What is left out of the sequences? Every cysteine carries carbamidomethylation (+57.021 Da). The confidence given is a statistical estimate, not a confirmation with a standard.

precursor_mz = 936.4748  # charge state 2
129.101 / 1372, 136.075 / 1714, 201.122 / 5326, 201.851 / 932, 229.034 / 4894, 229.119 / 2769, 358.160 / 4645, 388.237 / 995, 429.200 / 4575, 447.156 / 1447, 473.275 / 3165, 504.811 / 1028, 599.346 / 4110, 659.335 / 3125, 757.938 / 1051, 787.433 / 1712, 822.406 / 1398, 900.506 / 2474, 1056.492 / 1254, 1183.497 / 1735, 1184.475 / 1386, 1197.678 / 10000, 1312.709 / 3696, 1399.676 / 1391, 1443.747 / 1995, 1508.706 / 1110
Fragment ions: 473.275 (y5); 659.335 (y7); 787.433 (y8); 900.506 (y9); 1197.678 (y12); 599.346 (y12²⁺); 1312.709 (y13); 1443.747 (y14); 822.406 (y16²⁺); 229.119 (b2); 358.160 (b3); 429.200 (b4); 1399.676 (b13); 129.101 (y1-H2O); 201.122 (a2); 447.156 (int EAMD)
Putative peptide: DIEAMDPSILKGEPATGK
How sure: very strong
Molecular formula: C80H134N20O29S
Calculated monoisotopic mass: 1870.9346 Da
Mass error: +0.2 ppm
Share of listed intensity explained: 77%
Bonds covered: 9 of 17
Protein match: Vesicle-fusing ATPase (NSF, P46459)
Location: 151-168
Species: Homo sapiens
Observed mass: 1870.935 Da

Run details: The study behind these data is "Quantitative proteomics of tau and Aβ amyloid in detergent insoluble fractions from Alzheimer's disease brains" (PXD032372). organism=Homo sapiens. Experimental condition: material: frontal cortex; clinical group: Alzheimer's disease. Proteins were cut into peptides with trypsin. Recorded with HCD fragmentation (instrument: Orbitrap Eclipse).